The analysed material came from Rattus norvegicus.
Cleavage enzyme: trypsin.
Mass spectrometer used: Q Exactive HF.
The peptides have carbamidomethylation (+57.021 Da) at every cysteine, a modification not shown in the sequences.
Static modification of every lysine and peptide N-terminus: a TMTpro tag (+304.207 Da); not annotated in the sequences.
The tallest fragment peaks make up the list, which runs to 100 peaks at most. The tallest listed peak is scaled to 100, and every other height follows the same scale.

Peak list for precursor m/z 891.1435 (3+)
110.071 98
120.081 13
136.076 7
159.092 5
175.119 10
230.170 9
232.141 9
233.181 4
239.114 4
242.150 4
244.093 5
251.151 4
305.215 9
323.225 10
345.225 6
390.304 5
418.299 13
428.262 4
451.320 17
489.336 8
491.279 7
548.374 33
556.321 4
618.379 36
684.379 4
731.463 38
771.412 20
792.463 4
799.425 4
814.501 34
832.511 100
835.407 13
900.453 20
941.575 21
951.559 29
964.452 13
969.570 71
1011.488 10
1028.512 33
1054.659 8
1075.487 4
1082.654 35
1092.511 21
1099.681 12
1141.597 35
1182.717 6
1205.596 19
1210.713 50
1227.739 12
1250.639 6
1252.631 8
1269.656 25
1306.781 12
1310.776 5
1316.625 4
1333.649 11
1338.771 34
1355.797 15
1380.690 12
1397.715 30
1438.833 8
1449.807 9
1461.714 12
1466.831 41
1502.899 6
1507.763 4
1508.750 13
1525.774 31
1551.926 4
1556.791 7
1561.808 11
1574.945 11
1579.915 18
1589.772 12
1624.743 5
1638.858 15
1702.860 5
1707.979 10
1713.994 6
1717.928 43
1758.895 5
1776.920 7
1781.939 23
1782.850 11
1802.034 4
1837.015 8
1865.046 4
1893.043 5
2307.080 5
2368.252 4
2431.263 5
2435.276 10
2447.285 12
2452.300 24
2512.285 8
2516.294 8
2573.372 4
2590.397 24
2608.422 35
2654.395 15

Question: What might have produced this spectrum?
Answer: IAEITHLQQQLQESQQM[Oxidation]LGR, 99%

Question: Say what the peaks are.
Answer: {"832.51": "b5", "110.07": "imm. H", "969.57": "b6", "1210.71": "b8", "1466.83": "b10", "731.46": "b4", "618.38": "b3", "1141.60": "y10-64", "1082.65": "b7", "814.50": "b5-18", "1338.77": "b9", "1028.51": "y9-64", "1525.77": "y13-64", "1397.72": "y12-64", "951.56": "b6-18", "1269.66": "y11-64", "1092.51": "y9", "941.58": "a6", "900.45": "y8-64", "771.41": "y7-64", "1205.60": "y10", "1579.92": "b11", "1638.86": "y14-64", "418.30": "b1", "835.41": "y7", "964.45": "y8", "1461.71": "y12", "1589.77": "y13", "1333.65": "y11", "1707.98": "b12", "175.12": "y1", "305.22": "tag ion", "232.14": "y2", "1449.81": "b10-17", "1837.02": "b13", "1438.83": "a10", "1054.66": "a7", "489.34": "b2", "1182.72": "a8", "345.23": "y3", "1310.78": "a9", "1702.86": "y14", "390.30": "a1", "1316.63": "y11-17", "428.26": "y4-64", "1551.93": "a11", "239.11": "TH internal", "1075.49": "y9-17", "242.15": "LQ internal", "251.15": "HL internal", "684.38": "y6-64", "556.32": "y5-64"}

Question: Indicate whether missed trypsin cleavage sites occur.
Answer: The peptide contains none.

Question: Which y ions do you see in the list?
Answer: y1, y2, y3, y7, y8, y9, y10, y11, y12, y13 and y14.